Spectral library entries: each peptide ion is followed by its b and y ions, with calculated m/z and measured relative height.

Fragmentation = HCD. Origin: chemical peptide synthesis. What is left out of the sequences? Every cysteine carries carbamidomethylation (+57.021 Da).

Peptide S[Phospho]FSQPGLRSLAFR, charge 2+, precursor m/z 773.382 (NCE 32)
[689.883,100] y12^2+, [508.804,46] y9^2+, [175.119,25] y1, [616.349,19] y11^2+, [572.833,13] y10^2+,
[593.341,8] y5, [1016.600,4] y9, [322.187,3] y2, [393.224,3] y3, [315.074,2] b2,
[506.309,2] y4, [919.547,2] y8, [1371.646,1] b12

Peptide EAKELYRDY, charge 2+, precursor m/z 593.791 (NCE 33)
[858.399,100] y6, [729.357,76] y5, [616.273,42] y4, [493.751,24] y7^2+, [986.494,20] y7,
[503.254,18] b8^2+, [453.209,16] y3, [529.269,9] y8^2+, [458.225,8] b4, [182.081,3] y1,
[329.182,3] b3, [445.740,3] b7^2+, [201.087,2] b2, [297.108,2] y2, [1005.500,2] b8,
[1057.531,2] y8, [571.309,1] b5

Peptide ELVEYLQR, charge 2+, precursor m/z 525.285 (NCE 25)
[708.367,100] y5, [579.325,83] y4, [807.436,60] y6, [243.134,52] b2, [416.262,43] y3,
[303.178,27] y2, [404.222,24] y6^2+, [175.119,14] y1, [342.202,9] b3, [471.245,3] b4,
[354.687,2] y5^2+, [460.764,2] y7^2+, [290.166,1] y4^2+, [634.308,1] b5, [920.520,1] y7

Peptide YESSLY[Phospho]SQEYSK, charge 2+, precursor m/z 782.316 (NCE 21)
[1271.519,100] y10, [636.263,94] y10^2+, [293.113,85] b2, [984.371,76] y7, [1184.487,39] y9,
[741.341,35] y6, [380.145,32] b3, [1097.455,25] y8, [234.145,21] y2, [580.261,20] b5,
[397.208,17] y3, [700.784,14] y11^2+, [823.291,14] b6, [1167.424,11] b9, [1330.488,10] b10,
[526.251,9] y4, [467.177,8] b4, [549.231,7] y8^2+, [654.309,7] y5, [1038.382,7] b8,
[147.113,6] y1, [592.747,3] y9^2+

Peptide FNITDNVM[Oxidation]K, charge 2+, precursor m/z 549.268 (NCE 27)
[262.119,100] b2, [723.334,87] y6, [836.418,64] y7, [622.286,33] y5, [950.461,16] y8,
[294.148,12] y2, [507.260,11] y4, [147.113,10] y1, [375.203,10] b3, [418.713,4] y7^2+,
[393.217,3] y3, [476.250,3] b4, [705.320,3] b6, [475.734,1] y8^2+

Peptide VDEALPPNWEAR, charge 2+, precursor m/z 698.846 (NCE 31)
[869.426,100] y7, [435.217,24] y7^2+, [415.182,12] b4, [215.103,10] b2, [344.145,9] b3,
[772.374,8] y6, [982.510,7] y8, [1053.548,4] y9, [246.156,3] y2, [386.690,3] y6^2+,
[175.119,2] y1, [528.266,2] b5, [1182.590,2] y10, [561.278,1] y4, [675.321,1] y5

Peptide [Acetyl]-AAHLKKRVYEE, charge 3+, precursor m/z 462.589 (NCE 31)
[619.854,100] b10^2+, [148.060,93] y1, [636.857,70] y10^2+, [322.151,45] b3, [555.333,43] b9^2+,
[563.330,39] b5, [601.338,37] y9^2+, [532.809,26] y8^2+, [435.235,15] b4, [424.267,11] b7^2+,
[473.801,10] b8^2+, [823.431,9] y6, [951.526,9] y7, [1064.610,8] y8, [695.336,7] y5,
[476.267,6] y7^2+, [185.092,5] b2, [346.216,3] b6^2+, [412.219,3] y6^2+, [277.103,2] y2,
[440.166,2] y3

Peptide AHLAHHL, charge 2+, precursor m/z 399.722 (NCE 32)
[209.103,100] b2, [269.161,71] y2, [322.187,59] b3, [590.341,28] y5, [477.257,27] y4,
[364.204,21] y6^2+, [530.283,18] b5, [406.220,15] y3, [393.224,14] b4, [132.102,7] y1,
[334.175,5] b6^2+, [667.342,3] b6

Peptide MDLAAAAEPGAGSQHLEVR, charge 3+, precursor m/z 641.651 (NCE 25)
[575.802,100] y11^2+, [746.879,54] y15^2+, [711.360,48] y14^2+, [675.842,30] y13^2+, [782.397,27] y16^2+,
[360.159,24] b3, [247.075,21] b2, [1150.596,20] y11, [640.323,12] y12^2+, [431.196,11] b4,
[502.233,8] b5, [838.939,7] y17^2+, [573.270,6] b6, [896.453,6] y18^2+, [925.485,6] y8,
[274.187,5] y2, [527.275,4] y10^2+, [644.307,3] b7, [1053.544,3] y10, [175.119,2] y1,
[403.230,2] y3, [516.314,2] y4, [653.373,2] y5, [773.350,2] b8, [1279.639,2] y12,
[781.432,1] y6, [868.464,1] y7, [996.522,1] y9

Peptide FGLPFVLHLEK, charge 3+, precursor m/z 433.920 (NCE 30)
[491.790,100] y8^2+, [738.451,47] y6, [885.519,39] y7, [205.097,33] b2, [639.382,29] y5,
[526.298,22] y4, [982.572,15] y8, [389.239,12] y3, [147.113,10] y1, [276.155,7] y2,
[443.263,5] y7^2+, [318.181,4] b3, [263.653,2] y4^2+, [415.234,2] b4, [562.302,2] b5,
[369.729,1] y6^2+, [548.332,1] y9^2+